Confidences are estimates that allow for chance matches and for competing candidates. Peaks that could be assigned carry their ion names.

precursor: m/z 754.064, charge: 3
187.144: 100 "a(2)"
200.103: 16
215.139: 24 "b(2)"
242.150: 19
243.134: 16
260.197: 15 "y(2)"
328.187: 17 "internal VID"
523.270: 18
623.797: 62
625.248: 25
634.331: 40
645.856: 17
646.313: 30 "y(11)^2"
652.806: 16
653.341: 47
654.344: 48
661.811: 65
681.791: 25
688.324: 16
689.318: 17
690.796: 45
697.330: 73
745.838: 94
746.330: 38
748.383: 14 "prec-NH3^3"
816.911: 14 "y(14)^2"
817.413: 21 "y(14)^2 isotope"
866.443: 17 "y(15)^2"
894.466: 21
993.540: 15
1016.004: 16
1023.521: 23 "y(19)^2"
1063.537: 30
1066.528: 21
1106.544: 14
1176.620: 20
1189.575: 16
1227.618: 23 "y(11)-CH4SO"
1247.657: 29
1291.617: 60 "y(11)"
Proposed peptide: TIGTGVVIDIPAM[+15.9949]TEEDKNIK [0.90]
Modified residues: oxidation on M13
Monoisotopic mass: 2259.1668 Da
Matched intensity: 29%
Cleavages seen: 5 of 20
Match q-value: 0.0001
Observed mass: 2259.170 Da
Order taken from the database: T1-I2, G3-V6, I8-I10, P11-N19, I20-K21

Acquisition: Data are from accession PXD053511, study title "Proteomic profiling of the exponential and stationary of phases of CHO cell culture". Species of origin: Cricetulus griseus. Digested with trypsin. Note that the data were acquired on Orbitrap Eclipse with HCD fragmentation.